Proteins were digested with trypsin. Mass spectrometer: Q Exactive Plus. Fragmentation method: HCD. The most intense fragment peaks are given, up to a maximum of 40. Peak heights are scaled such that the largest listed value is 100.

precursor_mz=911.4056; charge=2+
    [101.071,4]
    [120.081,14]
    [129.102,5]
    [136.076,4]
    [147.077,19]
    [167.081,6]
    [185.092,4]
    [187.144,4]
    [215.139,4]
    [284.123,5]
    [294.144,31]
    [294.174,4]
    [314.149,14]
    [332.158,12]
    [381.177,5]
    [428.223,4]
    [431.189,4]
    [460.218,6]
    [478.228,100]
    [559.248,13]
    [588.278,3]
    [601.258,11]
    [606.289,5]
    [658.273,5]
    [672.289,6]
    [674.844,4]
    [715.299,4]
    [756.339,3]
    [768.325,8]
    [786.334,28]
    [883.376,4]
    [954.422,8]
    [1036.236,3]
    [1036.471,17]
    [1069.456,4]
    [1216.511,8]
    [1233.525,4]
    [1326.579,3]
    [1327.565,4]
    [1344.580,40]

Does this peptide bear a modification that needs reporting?
Yes, the peptide is modified: a diglycine remnant of ubiquitin on K5.

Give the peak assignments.
147.077 is y1, 294.144 is y2, 381.177 is y3, 478.228 is y4, 606.289 is y5, 1036.471 is y9, 601.258 is b5, 658.273 is b6, 715.299 is b7, 786.334 is b8, 883.376 is b9, 954.422 is b10, 1069.456 is b11, 1216.511 is b12, 1344.580 is b13, 460.218 is y4-H2O, 588.278 is y5-H2O, 768.325 is b8-H2O, 1326.579 is b13-H2O, 1327.565 is b13-NH3, 167.081 is int PS-H2O, 185.092 is int PS, 284.123 is int PAD, 314.149 is int PSF-H2O, 332.158 is int PSF, 428.223 is int K[GG]GGA, 431.189 is int PADF, 559.248 is int PADFQ, 101.071 is imm. Q, 120.081 is imm. F

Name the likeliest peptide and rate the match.
1) GGDEK[GG]GGAPADFQPSFQ | firm, 99%

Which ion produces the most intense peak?
For m/z 478.228, the assignment is y4: the last 4 residues (PSFQ), charge 1+.

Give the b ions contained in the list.
b5, b6, b7, b8, b9, b10, b11, b12 and b13.

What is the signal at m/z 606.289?
The identity of the m/z 606.289 peak is y5: the last 5 residues (QPSFQ), charge 1+.